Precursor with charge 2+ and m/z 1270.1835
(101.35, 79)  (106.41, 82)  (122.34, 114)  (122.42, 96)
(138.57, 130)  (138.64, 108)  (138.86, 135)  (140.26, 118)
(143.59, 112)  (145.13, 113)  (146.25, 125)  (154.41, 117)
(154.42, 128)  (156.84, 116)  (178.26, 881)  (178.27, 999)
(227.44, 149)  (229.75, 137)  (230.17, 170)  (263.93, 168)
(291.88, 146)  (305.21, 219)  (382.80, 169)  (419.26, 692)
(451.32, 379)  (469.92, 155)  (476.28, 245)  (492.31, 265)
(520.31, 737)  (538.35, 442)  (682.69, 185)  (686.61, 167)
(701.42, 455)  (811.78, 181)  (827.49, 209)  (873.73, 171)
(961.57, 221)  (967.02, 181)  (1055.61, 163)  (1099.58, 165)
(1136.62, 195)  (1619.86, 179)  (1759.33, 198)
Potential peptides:
1. [TMTpro]-NTPPILDSDGTYFLYSK[TMTpro], almost certain, 99%
Molecular formula: C105[13C]14H181N21[15N]4O35
Calculated mass: 2538.3503 Da
Error: +0.8 ppm
Bond coverage: 8 of 16
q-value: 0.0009
Identified fragments:
305.21 → cleaved tag
419.26 → b1+
451.32 → y1+
492.31 → a2+
520.31 → b2+
538.35 → y2+
701.42 → y3+
827.49 → b5+
961.57 → y5+
1055.61 → b7+

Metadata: Biological source: Mus musculus. The sample: material: heart. Protease used: trypsin. The fragmentation method was HCD, and the measurements were made on Orbitrap Fusion Lumos.